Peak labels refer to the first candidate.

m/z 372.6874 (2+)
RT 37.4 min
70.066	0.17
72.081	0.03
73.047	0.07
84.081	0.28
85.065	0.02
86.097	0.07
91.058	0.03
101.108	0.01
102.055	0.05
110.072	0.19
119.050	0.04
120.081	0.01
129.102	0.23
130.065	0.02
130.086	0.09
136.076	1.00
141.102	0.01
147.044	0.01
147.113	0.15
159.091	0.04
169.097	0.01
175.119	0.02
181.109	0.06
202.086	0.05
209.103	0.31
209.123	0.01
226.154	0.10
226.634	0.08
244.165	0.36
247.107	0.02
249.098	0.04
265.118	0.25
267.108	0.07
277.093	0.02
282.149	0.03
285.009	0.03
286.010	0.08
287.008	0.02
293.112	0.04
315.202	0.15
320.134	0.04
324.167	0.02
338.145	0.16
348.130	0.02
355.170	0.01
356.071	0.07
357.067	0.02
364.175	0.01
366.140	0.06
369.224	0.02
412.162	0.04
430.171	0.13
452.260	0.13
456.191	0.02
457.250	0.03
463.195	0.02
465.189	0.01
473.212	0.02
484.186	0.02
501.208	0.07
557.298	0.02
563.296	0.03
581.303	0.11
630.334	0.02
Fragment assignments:
y1 +K 147.113
y2 +P 244.165
y3 +A 315.202
b4 430.171
b5 +A 501.208
y1-H2O 129.102
y1-NH3 130.086
y2-H2O 226.154
b4-H2O 412.162
a5 473.212
prec-NH3++ 364.175
Imm-P 70.066
Imm-K-NH3 84.081
Imm-K 101.108
Imm-W 159.091
Plausible peptides: {"AGWDAPK": "75%"}
Precursor neutral mass: 743.360 Da

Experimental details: The proteins had been digested by trypsin. These spectra were measured on Q Exactive Plus.